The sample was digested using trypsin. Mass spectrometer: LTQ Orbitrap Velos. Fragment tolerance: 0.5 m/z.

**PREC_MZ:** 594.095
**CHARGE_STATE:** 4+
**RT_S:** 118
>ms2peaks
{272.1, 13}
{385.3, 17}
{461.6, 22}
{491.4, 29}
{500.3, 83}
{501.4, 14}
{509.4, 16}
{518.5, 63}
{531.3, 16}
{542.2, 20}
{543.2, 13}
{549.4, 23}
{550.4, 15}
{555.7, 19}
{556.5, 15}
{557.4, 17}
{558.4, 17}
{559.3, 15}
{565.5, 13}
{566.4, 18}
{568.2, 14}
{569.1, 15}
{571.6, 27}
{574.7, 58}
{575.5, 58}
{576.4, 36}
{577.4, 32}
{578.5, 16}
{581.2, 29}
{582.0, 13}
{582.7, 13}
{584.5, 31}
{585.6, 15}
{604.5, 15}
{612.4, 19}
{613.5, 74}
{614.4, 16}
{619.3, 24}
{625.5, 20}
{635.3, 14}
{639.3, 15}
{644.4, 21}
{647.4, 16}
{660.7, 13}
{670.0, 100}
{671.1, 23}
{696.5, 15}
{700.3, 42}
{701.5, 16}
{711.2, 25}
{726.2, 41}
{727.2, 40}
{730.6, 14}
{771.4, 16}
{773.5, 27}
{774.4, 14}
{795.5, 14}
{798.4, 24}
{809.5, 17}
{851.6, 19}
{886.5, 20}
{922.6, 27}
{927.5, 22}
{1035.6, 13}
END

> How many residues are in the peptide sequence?
22 residues long.

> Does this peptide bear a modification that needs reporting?
No reportable modification.

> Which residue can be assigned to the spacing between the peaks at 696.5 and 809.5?
The distance between the peaks is 113.0, which fits the residue mass of leucine or isoleucine (L/I), 113.1.

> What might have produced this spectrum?
ALLTAPELLLLDEPLASLDIPR
Match probability: 99%

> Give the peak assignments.
272.1 [y2 +PR], 385.3 [y3 +I], 500.3 [y4 +D], 700.3 [y6 +SL], 771.4 [y7 +A], 670.0 [y12++], 726.2 [y13++ +L], 696.5 [b7], 809.5 [b8 +L], 922.6 [b9 +L], 1035.6 [b10 +L], 518.5 [b10++], 574.7 [b11++ +L], 549.4 [b6-H2O], 613.5 [y5 or y11++], 501.4 [y4 isotope]

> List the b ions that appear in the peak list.
b7, b8, b9, b10 and b11.